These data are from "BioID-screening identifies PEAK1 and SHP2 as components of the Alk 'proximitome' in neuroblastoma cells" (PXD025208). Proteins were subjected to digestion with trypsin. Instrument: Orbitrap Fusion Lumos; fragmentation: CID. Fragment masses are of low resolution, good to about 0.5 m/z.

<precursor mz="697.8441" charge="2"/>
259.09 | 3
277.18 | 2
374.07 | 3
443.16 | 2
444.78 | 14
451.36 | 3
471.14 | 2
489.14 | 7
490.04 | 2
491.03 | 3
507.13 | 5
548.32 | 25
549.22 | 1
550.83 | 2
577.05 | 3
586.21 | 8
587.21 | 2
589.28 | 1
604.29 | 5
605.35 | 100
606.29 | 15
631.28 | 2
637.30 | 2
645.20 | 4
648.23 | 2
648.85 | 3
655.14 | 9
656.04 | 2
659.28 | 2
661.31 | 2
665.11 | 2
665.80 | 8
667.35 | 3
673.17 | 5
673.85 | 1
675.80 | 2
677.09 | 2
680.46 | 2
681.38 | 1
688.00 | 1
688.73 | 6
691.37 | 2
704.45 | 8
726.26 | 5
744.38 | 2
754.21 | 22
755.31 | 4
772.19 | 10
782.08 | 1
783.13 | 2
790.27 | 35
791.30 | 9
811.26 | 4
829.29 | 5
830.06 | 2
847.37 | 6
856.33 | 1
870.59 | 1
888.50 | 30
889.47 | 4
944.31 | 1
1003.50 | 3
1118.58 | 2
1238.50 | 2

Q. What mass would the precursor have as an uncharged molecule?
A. Computed: 1393.674 Da. Method: (m/z − 1.00728) × 2.

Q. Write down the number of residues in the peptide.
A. 10 residues long.

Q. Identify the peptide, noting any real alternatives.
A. EM(+15.99)DDPSVGPK(+304.21)
ID confidence: 0.99

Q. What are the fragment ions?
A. y1 (451.36), y2 (548.32), y3 (605.35), y4 (704.45), y6 (888.50), y6++ (444.78), y7 (1003.50), b4 (507.13), b5 (604.29), b7 (790.27), b8 (847.37), b9 (944.31), b2-H2O (259.09), b3-H2O (374.07), b4-H2O (489.14), b5-H2O (586.21), b6-H2O (673.17), b7-H2O (772.19), b8-H2O (829.29), precursor-H2O++ (688.73), b4-H2O M+1 (490.04), y2 M+1 (549.22), b5-H2O M+1 (587.21), y3 M+1 (606.29), b7 M+1 (791.30), y6 M+1 (889.47)

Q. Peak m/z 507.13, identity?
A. m/z 507.13 is identified as b4, representing the first 4 residues (EMDD), charge 1+.

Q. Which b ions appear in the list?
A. b4, b5, b7, b8 and b9.

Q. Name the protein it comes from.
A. Splicing factor 3B subunit 2 (SF3B2, Q13435), residues 259 to 268.